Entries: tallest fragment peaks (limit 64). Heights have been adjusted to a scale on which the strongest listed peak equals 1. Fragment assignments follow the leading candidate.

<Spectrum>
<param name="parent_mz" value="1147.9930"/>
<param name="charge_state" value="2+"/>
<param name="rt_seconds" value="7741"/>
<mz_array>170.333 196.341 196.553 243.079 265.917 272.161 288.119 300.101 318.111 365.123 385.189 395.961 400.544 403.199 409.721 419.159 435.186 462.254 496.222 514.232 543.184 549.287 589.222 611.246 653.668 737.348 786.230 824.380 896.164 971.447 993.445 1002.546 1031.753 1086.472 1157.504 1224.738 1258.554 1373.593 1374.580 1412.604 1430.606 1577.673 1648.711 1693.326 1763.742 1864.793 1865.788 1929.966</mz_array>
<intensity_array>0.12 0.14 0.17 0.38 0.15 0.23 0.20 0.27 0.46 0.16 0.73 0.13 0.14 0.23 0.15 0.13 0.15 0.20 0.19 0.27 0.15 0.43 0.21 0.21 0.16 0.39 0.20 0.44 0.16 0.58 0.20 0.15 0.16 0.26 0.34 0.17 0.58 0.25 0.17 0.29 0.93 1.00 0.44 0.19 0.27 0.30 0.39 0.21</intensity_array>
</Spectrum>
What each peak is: 462.254 is y4+; 549.287 is y5+ +S; 737.348 is y7+ +GM; 824.380 is y8+ +S; 971.447 is y9+ +F; 1086.472 is y10+ +D; 1157.504 is y11+ +A; 1258.554 is y12+ +T; 1373.593 is y13+ +D; 1430.606 is y14+ +G; 1577.673 is y15+ +F; 1648.711 is y16+ +A; 1763.742 is y17+ +D; 1864.793 is y18+ +T; 318.111 is b3+ +EMG; 1412.604 is y14-H2O+; 243.079 is b2-H2O+; 300.101 is b3-H2O+; 514.232 is b5-H2O+; 272.161 is internal-GIT; 288.119 is internal-TDA; 403.199 is internal-MGIT; 435.186 is internal-TDAF; 1865.788 is y18+ isotope
Best hit: EMGITDAFGDTADFSGMSSEVK (confidence 99%)
Modified residues: none
Calculated monoisotopic mass: 2293.9719 Da
Error: -0.2 ppm
Share of listed intensity explained: 67%
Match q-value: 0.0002
Neutral mass: 2293.971 Da
Order taken from the database: E1-G3, G16-M17, S19-K22

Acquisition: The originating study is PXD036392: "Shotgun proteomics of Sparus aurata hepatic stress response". Species of origin: Sparus aurata. Conditions of this sample: material: liver; trial: hypoxia; time: 48 h. Protein digestion was performed with trypsin. Measured on Q Exactive.